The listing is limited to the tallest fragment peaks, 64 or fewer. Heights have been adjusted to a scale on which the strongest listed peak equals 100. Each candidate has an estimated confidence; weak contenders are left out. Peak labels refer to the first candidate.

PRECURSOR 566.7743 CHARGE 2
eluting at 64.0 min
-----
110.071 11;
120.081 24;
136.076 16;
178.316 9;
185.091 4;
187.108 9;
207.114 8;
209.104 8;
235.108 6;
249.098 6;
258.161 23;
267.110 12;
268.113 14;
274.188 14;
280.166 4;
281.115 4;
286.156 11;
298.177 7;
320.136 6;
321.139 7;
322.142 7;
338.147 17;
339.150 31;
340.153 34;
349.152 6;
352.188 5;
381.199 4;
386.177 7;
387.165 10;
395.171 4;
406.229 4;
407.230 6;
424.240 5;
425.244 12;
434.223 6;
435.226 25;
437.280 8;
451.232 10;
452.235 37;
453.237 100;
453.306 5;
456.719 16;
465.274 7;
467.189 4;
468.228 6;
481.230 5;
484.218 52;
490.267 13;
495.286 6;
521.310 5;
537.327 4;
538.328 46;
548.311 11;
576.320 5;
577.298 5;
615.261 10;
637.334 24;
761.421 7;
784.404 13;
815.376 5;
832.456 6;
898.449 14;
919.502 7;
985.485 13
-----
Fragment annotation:
- 120.081: immonium F
- 207.114: a2
- 235.108: b2
- 274.188: y2
- 349.152: b3
- 490.267: y4
- 637.334: y5
- 784.404: y6
- 898.449: y7
- 985.485: y8
Top candidate: FSNFFTDVR
P(correct): 0.99
Modified residues: none
Formula: C53H73N13O15
Precursor mass error: -0.8 ppm
Matched intensity: 16%
Neutral mass: 1131.534 Da

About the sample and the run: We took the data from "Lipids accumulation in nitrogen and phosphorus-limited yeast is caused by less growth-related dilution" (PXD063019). The study covers Yarrowia lipolytica and Rhodotorula toruloides. The enzyme used for digestion was trypsin. Fragment ions were generated by HCD.